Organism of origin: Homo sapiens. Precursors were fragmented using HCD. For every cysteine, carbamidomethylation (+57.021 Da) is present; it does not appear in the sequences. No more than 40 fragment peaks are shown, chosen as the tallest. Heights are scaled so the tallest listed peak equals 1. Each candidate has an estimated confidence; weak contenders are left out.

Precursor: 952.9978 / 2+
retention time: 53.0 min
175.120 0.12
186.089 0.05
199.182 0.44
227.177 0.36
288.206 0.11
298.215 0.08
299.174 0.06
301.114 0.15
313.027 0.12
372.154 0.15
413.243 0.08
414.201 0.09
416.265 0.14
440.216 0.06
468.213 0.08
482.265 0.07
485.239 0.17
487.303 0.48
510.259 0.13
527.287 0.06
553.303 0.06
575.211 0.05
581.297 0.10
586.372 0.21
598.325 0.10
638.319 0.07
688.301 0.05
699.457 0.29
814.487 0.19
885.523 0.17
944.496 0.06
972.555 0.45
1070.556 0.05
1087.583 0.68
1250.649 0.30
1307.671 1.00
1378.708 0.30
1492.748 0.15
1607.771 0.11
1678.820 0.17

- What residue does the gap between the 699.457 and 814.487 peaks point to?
  The spacing comes out at 115.030. That corresponds to aspartate (D), residue mass 115.027.

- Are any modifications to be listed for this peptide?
  No reportable modification.

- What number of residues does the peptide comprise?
  18 residues.

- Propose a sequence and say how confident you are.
  IIADNAGYDSADLVAQLR
Reliability: near certain, 99%

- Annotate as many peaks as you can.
  175.120 = y1+ | 288.206 = y2+ | 416.265 = y3+ | 487.303 = y4+ | 586.372 = y5+ | 699.457 = y6+ | 814.487 = y7+ | 885.523 = y8+ | 972.555 = y9+ | 1087.583 = y10+ | 1250.649 = y11+ | 1307.671 = y12+ | 1378.708 = y13+ | 1492.748 = y14+ | 1607.771 = y15+ | 1678.820 = y16+ | 227.177 = b2+ | 298.215 = b3+ | 413.243 = b4+ | 527.287 = b5+ | 598.325 = b6+ | 1070.556 = y10-NH3+ | 510.259 = b5-NH3+ | 581.297 = b6-NH3+ | 638.319 = b7-NH3+ | 199.182 = a2+ | 186.089 = NA internal | 299.174 = VAQ internal | 301.114 = ADN internal | 372.154 = ADNA internal | 414.201 = IADN internal

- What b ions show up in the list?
  b2, b3, b4, b5 and b6.

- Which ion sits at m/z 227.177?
  The peak at m/z 227.177 belongs to b2+, i.e. the first 2 residues (II), charge 1+.

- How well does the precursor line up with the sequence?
  The error is +9.0 ppm relative to the theoretical m/z of 952.9893.